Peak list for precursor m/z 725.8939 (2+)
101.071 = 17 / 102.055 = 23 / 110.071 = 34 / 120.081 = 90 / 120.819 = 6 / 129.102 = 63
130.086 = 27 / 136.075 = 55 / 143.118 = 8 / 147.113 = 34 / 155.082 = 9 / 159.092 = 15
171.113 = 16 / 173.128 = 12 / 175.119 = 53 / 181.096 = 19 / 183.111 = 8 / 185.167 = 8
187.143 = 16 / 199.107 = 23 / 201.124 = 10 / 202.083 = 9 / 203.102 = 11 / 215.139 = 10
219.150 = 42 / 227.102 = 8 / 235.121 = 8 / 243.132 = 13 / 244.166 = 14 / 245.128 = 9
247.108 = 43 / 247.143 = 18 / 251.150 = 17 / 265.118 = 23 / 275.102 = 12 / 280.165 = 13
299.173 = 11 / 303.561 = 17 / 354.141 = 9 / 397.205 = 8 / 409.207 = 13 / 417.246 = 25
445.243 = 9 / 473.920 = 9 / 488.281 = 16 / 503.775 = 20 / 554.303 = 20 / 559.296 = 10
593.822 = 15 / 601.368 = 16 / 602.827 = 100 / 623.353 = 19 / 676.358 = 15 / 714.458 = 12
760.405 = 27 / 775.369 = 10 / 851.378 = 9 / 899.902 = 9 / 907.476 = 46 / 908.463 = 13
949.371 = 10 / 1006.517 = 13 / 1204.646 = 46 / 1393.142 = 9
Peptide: VFPTVFHTSFIR (very strong, 99%)
Theoretical neutral mass: 1449.7769 Da | Precursor mass error: -2.5 ppm | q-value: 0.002 | Protein: N-fatty-acyl-amino acid synthase/hydrolase PM20D1 (PM20D1, Q2T9M7) | Position in protein: 86-97 | Protein's organism: Bos taurus | Measured neutral mass: 1449.773 Da
Peak annotations: {"110.071": "imm(H)", "120.081": "imm(F)", "171.113": "int(PT-CO)", "173.128": "int(TV-CO)", "175.119": "y1", "181.096": "int(PT-H2O)", "183.111": "int(TV-H2O)", "199.107": "int(PT)", "201.124": "int(TV)", "219.150": "a2", "245.128": "int(FP)", "247.143": "b2", "417.246": "a4", "445.243": "b4", "503.775": "y8++", "554.303": "y9++", "593.822": "y10-H2O++", "602.827": "y10++", "623.353": "y5", "676.358": "y11++", "760.405": "y6", "907.476": "y7", "1204.646": "y10"}

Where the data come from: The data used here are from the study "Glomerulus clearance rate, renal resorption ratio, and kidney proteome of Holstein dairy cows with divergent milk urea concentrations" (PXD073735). Species of origin: Bos taurus. Sample conditions: strain: German Holstein; material: kidney cortex and medulla; medium: total mixed ration, 15% crude protein. For digestion, trypsin was used. Spectra from Q Exactive HF.